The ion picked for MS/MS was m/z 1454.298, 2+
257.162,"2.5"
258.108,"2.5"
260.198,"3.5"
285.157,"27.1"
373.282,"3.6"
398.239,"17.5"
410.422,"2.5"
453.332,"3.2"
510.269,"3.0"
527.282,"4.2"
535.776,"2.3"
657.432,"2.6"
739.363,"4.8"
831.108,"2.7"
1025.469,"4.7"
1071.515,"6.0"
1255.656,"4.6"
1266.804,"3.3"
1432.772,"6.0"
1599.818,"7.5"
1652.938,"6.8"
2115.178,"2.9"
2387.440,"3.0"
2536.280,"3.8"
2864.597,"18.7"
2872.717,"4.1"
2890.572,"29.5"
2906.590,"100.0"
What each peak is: 260.198: y2+ | 373.282: y3+ | 657.432: y6+ | 1652.938: y16+ | 285.157: b3+ | 398.239: b4+ | 527.282: b5+ | 1255.656: b13+ | 1599.818: b16+ | 739.363: b7-H2O+ | 257.162: a3+ | 258.108: int EAG
Possible sequences:
#1 [Carbamyl]-GAIIETEAGSALVTSRPGQNGVVNAVLIK, probability 40%
#2 another sequence or form, probability 60%
Precursor neutral mass: 2906.581 Da

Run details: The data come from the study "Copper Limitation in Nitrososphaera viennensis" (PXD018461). The sample was sourced from Nitrososphaera viennensis EN76. Experimental condition: strain: EN76; material: cells; treatment: copper limitation (TETA chelator); time: 13 days; extract: TRIzol protein extract. Enzyme: trypsin. Spectra from Q Exactive Plus. The software merged each recognised isotope cluster into one peak at charge 1.